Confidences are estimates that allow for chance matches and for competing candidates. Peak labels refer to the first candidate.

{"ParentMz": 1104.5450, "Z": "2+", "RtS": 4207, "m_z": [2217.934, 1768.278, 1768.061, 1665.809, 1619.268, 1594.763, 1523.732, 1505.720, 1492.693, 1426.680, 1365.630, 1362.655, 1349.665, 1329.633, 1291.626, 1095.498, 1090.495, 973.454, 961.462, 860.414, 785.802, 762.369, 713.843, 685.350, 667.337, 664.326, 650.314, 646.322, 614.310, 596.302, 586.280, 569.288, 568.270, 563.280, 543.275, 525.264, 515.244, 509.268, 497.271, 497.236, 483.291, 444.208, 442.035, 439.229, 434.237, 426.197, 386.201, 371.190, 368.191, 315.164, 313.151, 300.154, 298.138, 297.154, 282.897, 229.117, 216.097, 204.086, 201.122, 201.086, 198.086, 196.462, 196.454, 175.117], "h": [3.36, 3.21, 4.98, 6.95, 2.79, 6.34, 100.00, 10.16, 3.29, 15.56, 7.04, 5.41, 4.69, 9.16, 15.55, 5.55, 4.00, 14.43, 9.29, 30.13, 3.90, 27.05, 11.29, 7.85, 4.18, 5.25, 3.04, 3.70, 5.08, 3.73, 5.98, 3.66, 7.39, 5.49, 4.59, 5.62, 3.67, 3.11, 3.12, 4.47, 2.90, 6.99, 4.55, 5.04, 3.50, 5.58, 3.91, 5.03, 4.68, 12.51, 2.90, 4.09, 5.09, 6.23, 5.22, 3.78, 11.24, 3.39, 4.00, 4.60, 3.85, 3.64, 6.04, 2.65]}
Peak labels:
- 1523.732: y15
- 860.414: y8
- 762.369: y15 2+
- 1426.680: y14
- 315.164: VSQ internal
- 713.843: y14 2+
- 216.097: SQ internal
- 1505.720: y15-H2O
- 961.462: y9
- 1329.633: y13
- 685.350: b7
- 444.208: b4
- 1665.809: y17
- 1594.763: y16
- 297.154: VSQ-H2O internal
- 525.264: b5-H2O
- 426.197: b4-H2O
- 563.280: PPPAAE internal
- 298.138: b3-H2O
- 614.310: b6
- 201.086: AE internal
- 543.275: b5
- 667.337: b7-H2O
- 1090.495: y10
- 201.122: a2
- 386.201: SQVA internal
- 198.086: SQ-H2O internal
- 229.117: b2
- 596.302: b6-H2O
- 434.237: PPPAA internal
Call: EVSQVAAPPPAAETPPDSSVMK
Probability correct: 0.90
Could also be: -
Elemental formula: C95H154N24O34S | Mass error: -1.2 ppm | Matched intensity: 67% | Observed mass: 2207.075 Da | Stretches of unproven order: E1-V2, S3-Q4, P10-A12, P15-K22

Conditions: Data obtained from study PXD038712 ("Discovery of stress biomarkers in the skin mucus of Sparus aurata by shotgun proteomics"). Sample from Sparus aurata. Conditions of this sample: material: skin mucus; treatment: hypoxia. Digested with trypsin. Instrument | Q Exactive.